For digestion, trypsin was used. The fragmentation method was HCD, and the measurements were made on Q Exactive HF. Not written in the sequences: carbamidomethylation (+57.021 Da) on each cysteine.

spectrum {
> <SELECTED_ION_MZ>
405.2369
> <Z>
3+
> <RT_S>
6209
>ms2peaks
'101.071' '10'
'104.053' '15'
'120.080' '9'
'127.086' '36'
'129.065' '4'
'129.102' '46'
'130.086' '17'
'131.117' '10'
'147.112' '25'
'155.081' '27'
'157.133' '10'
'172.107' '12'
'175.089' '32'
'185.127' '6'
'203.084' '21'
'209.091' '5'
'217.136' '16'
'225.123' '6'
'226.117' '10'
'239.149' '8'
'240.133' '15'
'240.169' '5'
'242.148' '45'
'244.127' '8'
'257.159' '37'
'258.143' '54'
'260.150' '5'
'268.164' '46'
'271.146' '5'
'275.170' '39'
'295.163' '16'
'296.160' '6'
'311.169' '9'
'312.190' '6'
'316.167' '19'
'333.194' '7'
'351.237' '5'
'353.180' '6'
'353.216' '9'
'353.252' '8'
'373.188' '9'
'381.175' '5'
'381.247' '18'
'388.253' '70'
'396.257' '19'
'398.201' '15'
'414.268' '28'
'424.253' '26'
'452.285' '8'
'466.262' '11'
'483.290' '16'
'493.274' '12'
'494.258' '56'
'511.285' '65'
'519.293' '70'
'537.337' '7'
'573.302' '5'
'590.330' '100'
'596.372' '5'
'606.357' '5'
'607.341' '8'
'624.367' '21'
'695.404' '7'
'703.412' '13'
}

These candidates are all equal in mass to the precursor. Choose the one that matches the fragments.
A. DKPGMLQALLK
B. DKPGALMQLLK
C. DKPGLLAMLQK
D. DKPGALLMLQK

C

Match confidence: 99%
Ions assigned: 590.330 y5 | 388.253 y3 | 519.293 y4 | 511.285 b5 | 494.258 b5-17 | 258.143 y2-17 | 268.164 internal PGL | 129.102 y1-18 | 242.148 internal LQ | 275.170 y2 | 257.159 y2-18 | 127.086 internal PG-28 | 175.089 internal AM-28 | 155.081 internal PG | 147.112 y1 | 624.367 b6 | 203.084 internal AM | 316.167 internal LAM | 396.257 internal KPGL | 381.247 internal PGLL | 130.086 y1-17 | 483.290 a5 | 398.201 b4 | 104.053 imm(M) | 703.412 y6 | 493.274 b5-18 | 226.117 b2-18 | 157.133 internal LA-28 | 101.071 imm(Q) | 373.188 internal MLQ | 607.341 b6-17 | 244.127 b2 | 452.285 internal PGLLA | 695.404 b7 | 185.127 internal LA | 260.150 y4^2 | 381.175 b4-17 | 596.372 a6 | 573.302 y5-17 | 606.357 b6-18